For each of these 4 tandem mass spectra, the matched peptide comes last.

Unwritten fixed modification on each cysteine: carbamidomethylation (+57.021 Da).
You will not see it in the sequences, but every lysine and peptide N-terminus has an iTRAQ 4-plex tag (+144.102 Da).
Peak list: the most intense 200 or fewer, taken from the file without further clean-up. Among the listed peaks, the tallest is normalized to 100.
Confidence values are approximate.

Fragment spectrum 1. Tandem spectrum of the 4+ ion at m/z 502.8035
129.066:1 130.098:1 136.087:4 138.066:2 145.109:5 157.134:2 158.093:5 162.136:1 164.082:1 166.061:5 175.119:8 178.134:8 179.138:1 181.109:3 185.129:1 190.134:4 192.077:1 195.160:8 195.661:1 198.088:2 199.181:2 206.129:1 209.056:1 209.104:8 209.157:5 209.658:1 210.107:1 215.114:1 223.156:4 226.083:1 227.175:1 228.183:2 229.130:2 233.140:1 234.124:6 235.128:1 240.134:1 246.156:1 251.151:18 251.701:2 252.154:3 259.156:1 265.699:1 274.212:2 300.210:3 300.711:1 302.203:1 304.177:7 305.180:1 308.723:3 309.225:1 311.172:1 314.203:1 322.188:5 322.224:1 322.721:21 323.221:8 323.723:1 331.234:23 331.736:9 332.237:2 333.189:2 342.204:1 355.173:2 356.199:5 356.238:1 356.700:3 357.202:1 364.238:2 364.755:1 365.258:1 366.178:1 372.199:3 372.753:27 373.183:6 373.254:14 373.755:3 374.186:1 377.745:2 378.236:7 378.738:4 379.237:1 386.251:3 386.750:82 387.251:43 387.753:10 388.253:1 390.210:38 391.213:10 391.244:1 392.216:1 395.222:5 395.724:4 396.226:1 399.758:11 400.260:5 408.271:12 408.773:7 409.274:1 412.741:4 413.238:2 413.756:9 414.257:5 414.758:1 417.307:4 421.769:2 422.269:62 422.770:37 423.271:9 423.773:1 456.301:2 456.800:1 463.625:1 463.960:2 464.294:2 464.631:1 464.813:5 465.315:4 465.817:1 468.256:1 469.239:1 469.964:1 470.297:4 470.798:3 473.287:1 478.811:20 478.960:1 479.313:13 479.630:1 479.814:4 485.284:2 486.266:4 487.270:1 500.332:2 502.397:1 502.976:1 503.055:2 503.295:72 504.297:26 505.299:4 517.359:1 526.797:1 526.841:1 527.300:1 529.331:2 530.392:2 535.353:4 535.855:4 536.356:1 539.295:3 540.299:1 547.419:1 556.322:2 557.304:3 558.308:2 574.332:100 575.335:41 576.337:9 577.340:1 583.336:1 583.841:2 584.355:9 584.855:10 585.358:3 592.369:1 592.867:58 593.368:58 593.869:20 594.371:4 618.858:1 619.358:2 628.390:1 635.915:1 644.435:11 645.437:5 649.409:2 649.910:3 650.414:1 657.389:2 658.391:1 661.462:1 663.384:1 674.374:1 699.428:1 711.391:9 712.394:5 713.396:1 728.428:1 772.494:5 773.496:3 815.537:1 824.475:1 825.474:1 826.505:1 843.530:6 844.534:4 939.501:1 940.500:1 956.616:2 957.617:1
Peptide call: KLNQALLDLHALGSAR
Estimated probability: 0.99
Chemical formula: C83[13C]6H154N26[15N]2O24
Cleavages seen: 14 of 15
Protein: Ferritin light chain (FTL, P02792)
Residues: 106-121
Protein's organism: Homo sapiens
Ions assigned: y1 (175.12), y2 (246.16), y3 (333.19), y4 (390.21), y6 (574.33), y7 (711.39), y7++ (356.20), y8 (824.48), y8++ (412.74), y9 (939.50), y10++ (526.80), y11++ (583.34), y12++ (618.86), b1 (417.31), b1++ (209.16), b2 (530.39), b2++ (265.70), b3 (644.44), b3++ (322.72), b4 (772.49), b4++ (386.75), b5 (843.53), b5++ (422.27), b6 (956.62), b6++ (478.81), b7++ (535.35), b8++ (592.87), b9++ (649.41), b10+++ (478.96), y1-NH3 (158.09), y2-NH3 (229.13), y4-H2O (372.20), y4-NH3 (373.18), y5-H2O (485.28), y5-NH3 (486.27), y6-H2O (556.32), y6-NH3 (557.30), y13-NH3++ (674.37), b4-H2O++ (377.75), b4-NH3++ (378.24), b5-NH3 (826.51), b5-NH3++ (413.76), b6-NH3++ (470.30), b7-NH3++ (526.84), b8-NH3++ (584.36), a5 (815.54), internal AL-CO (157.13), internal HA-CO (181.11), internal AL (185.13), internal LL-CO (199.18), internal HA (209.10), internal LH-CO (223.16), internal LL (227.18), internal LH (251.15), internal LHA (322.19), internal LLD (342.20), internal DLH (366.18), internal ALLD (413.24), tag ion (145.11), b1++ isotope (209.66), internal HA isotope (210.11), internal LH isotope (252.15), b3++ isotope (323.22), b3++ 2nd isotope (323.72), y7++ isotope (356.70), y7++ 2nd isotope (357.20), y4-NH3 isotope (374.19), b4-NH3++ isotope (378.74), b4-NH3++ 2nd isotope (379.24), b4++ isotope (387.25), b4++ 2nd isotope (387.75), b4++ 3rd isotope (388.25), y4 isotope (391.21), y4 2nd isotope (392.22), b5-NH3++ isotope (414.26), b5-NH3++ 2nd isotope (414.76), b5++ isotope (422.77), b5++ 2nd isotope (423.27), b5++ 3rd isotope (423.77), b6-NH3++ isotope (470.80), b6++ isotope (479.31), b6++ 2nd isotope (479.81), y5-NH3 isotope (487.27), y10++ isotope (527.30), b7++ isotope (535.86), b7++ 2nd isotope (536.36), y6-NH3 isotope (558.31), y6 isotope (575.34), y6 2nd isotope (576.34), y6 3rd isotope (577.34), y11++ isotope (583.84), b8-NH3++ isotope (584.86), b8-NH3++ 2nd isotope (585.36), b8++ isotope (593.37), b8++ 2nd isotope (593.87), b8++ 3rd isotope (594.37), y12++ isotope (619.36), b3 isotope (645.44), b9++ isotope (649.91), b9++ 2nd isotope (650.41), y7 isotope (712.39), y7 2nd isotope (713.40), b4 isotope (773.50), y8 isotope (825.47), b5 isotope (844.53), y9 isotope (940.50), b6 isotope (957.62)

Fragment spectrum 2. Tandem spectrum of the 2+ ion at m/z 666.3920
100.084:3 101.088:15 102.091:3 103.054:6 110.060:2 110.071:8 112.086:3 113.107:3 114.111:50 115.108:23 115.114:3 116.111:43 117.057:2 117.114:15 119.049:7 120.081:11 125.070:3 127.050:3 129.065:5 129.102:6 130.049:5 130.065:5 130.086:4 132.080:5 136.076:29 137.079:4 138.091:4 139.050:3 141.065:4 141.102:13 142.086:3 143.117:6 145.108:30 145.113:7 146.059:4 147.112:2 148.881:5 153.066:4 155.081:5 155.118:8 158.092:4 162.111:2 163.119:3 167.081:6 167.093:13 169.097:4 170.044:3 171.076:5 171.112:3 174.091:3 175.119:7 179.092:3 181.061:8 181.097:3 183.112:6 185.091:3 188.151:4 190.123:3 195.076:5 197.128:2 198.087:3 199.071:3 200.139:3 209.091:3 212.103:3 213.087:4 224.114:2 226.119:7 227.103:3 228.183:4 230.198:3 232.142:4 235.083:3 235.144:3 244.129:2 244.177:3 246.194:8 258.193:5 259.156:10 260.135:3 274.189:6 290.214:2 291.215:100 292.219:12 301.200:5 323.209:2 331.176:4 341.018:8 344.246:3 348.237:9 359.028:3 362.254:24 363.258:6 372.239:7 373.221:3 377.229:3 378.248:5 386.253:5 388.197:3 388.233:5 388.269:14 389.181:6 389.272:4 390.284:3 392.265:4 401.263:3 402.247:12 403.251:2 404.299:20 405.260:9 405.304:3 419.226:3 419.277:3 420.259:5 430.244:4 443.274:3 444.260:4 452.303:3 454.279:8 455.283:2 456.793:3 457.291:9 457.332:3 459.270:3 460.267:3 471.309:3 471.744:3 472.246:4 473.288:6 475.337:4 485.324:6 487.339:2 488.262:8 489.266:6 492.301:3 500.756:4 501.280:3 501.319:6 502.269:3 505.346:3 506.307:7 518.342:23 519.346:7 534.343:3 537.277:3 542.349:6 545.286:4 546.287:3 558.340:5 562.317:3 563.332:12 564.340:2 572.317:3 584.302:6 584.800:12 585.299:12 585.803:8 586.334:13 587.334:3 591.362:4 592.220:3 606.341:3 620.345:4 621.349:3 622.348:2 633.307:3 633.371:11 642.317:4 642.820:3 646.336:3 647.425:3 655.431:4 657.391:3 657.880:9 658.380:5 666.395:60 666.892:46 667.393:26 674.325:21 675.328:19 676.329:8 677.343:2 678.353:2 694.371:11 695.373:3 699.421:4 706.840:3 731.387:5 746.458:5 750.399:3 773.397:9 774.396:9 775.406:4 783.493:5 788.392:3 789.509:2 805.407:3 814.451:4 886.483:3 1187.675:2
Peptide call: LQAEIDNIK
Estimated probability: 0.99
Chemical formula: C53[13C]6H102N14[15N]2O18
Cleavages seen: 8 of 8
Protein: Keratin, type II cytoskeletal 7 (KRT7, P08729)
Residues: 318-326
Protein's organism: Homo sapiens
Ions assigned: y1 (291.22), y2 (404.30), y3 (518.34), y4 (633.37), y5 (746.46), b1 (258.19), b2 (386.25), b3 (457.29), b4 (586.33), b5 (699.42), b6 (814.45), y1-NH3 (274.19), y3-NH3 (501.32), a1 (230.20), a4 (558.34), precursor-H2O++ (657.39), precursor-NH3++ (657.88), precursor++ (666.40), tag ion (145.11), reporter (114.11), reporter (115.11), reporter (115.11), reporter (116.11), reporter (117.11), y1 isotope (292.22), y2 isotope (405.30), y3 isotope (519.35), b4 isotope (587.33), precursor-NH3++ isotope (658.38), precursor++ isotope (666.89), precursor++ 2nd isotope (667.39)

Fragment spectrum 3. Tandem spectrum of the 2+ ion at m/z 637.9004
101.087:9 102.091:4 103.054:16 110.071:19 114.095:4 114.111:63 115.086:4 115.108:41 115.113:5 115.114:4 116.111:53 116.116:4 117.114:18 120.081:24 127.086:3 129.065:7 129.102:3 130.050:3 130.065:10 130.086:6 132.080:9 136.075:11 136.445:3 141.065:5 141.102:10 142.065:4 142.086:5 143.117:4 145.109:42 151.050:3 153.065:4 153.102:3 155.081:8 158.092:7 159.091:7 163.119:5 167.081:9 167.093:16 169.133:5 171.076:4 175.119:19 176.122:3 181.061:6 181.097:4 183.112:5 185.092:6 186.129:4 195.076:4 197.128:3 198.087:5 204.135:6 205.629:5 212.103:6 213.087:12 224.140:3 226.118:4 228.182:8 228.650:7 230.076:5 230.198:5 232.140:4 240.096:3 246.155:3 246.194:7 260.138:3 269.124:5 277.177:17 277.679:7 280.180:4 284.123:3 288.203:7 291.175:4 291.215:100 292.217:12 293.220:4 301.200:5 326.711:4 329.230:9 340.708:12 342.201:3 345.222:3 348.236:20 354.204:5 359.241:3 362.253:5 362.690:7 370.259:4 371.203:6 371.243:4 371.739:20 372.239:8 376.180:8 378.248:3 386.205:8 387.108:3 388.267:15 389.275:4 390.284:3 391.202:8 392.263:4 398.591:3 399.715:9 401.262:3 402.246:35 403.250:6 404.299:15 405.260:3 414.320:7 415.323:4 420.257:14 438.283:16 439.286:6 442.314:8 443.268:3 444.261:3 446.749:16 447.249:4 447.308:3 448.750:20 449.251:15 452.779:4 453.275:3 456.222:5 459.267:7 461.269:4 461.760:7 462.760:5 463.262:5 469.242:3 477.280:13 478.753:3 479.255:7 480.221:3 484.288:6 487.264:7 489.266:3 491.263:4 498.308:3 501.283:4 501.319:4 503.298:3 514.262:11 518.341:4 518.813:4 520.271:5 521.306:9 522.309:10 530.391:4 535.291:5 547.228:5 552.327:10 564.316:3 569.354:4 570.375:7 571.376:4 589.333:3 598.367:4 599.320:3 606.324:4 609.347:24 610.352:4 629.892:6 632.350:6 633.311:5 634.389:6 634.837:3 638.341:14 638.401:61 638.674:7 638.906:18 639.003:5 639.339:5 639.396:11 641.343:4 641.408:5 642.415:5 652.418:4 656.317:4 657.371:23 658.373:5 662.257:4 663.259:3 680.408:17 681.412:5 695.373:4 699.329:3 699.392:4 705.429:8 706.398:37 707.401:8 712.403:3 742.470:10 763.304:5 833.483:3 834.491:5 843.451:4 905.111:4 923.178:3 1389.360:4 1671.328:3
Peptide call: LALQALTEK
Estimated probability: 0.99
Chemical formula: C52[13C]6H103N13[15N]2O16
Cleavages seen: 7 of 8
Protein: Cytoskeleton-associated protein 4 (CKAP4, Q07065)
Residues: 347-355
Protein's organism: Homo sapiens
Ions assigned: y1 (291.22), y2 (420.26), y3 (521.31), y4 (634.39), y5 (705.43), y6 (833.48), b2 (329.23), b3 (442.31), b4 (570.38), b5 (641.41), y2-H2O (402.25), y3-H2O (503.30), a1 (230.20), a3 (414.32), tag ion (145.11), reporter (114.11), reporter (115.11), reporter (115.11), reporter (115.11), reporter (116.11), reporter (116.12), reporter (117.11), y1 isotope (292.22), y1 2nd isotope (293.22), y2-H2O isotope (403.25), a3 isotope (415.32), b4 isotope (571.38)

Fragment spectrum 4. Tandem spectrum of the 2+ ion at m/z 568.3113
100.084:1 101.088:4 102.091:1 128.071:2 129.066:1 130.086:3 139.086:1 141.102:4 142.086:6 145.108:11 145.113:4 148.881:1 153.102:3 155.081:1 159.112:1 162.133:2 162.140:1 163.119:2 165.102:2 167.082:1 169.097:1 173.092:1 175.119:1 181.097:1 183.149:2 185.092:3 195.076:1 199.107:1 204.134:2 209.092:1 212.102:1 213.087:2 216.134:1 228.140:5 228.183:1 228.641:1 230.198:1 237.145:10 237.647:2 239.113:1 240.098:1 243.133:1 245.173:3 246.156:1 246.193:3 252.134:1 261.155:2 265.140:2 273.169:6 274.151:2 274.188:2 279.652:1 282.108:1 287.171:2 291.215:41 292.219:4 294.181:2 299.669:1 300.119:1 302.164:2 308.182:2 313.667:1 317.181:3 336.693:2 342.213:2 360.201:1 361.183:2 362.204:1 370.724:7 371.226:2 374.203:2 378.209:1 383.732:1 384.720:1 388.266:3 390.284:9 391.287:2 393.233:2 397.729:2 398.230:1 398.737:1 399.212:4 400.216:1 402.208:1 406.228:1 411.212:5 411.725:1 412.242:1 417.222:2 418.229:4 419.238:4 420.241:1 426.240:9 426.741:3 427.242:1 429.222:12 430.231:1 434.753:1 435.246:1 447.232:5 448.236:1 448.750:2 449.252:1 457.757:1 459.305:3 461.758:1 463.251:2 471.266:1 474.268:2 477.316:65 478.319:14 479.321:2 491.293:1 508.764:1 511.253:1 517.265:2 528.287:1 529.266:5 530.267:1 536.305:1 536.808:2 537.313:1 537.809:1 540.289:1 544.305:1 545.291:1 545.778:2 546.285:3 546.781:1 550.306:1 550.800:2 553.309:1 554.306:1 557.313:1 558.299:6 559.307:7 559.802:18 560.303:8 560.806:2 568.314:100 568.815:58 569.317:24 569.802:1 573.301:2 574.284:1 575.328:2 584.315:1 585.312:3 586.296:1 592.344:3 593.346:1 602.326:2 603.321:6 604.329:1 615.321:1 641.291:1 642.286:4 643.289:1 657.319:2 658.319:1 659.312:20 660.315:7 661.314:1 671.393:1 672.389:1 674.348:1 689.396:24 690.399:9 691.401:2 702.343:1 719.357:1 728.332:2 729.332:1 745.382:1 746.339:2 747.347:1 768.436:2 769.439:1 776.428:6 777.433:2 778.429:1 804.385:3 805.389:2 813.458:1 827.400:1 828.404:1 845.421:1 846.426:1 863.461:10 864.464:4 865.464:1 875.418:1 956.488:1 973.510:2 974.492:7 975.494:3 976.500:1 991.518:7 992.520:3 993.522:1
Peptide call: QSSPDSVK
Estimated probability: 0.99
Chemical formula: C42[13C]6H82N12[15N]2O17
Cleavages seen: 7 of 7
Protein: Collagen alpha-3(VI) chain (COL6A3, P12111)
Residues: 1939-1946
Protein's organism: Homo sapiens
Ions assigned: y1 (291.22), y2 (390.28), y3 (477.32), y4 (592.34), y5 (689.40), y6 (776.43), y7 (863.46), b1 (273.17), b2 (360.20), b3 (447.23), b5 (659.31), b6 (746.34), b7 (845.42), y1-NH3 (274.19), y3-H2O (459.31), y7-NH3 (846.43), b3-H2O (429.22), b5-NH3 (642.29), b6-H2O (728.33), b7-H2O (827.40), a1 (245.17), a3 (419.24), precursor-H2O++ (559.31), precursor-NH3++ (559.80), precursor++ (568.31), internal SP-H2O (167.08), internal SP (185.09), internal PD (213.09), internal SPD-H2O (282.11), internal SPD (300.12), tag ion (145.11), y1 isotope (292.22), y2 isotope (391.29), a3 isotope (420.24), b3 isotope (448.24), y3 isotope (478.32), y3 2nd isotope (479.32), precursor-NH3++ isotope (560.30), precursor-NH3++ 2nd isotope (560.81), precursor++ isotope (568.82), precursor++ 2nd isotope (569.32), y4 isotope (593.35), b5-NH3 isotope (643.29), b5 isotope (660.32), b5 2nd isotope (661.31), y5 isotope (690.40), y5 2nd isotope (691.40), b6-H2O isotope (729.33), b6 isotope (747.35), y6 isotope (777.43), y6 2nd isotope (778.43), b7-H2O isotope (828.40), y7 isotope (864.46), y7 2nd isotope (865.46)

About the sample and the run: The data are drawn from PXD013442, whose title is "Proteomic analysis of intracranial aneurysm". Species: Homo sapiens. The sample: material: brain vessel tissue; groups in itraq mix: control and three intracranial aneurysm subgroups (pooled). Protease: trypsin. Fragmentation was carried out by HCD, with LTQ Orbitrap as the instrument.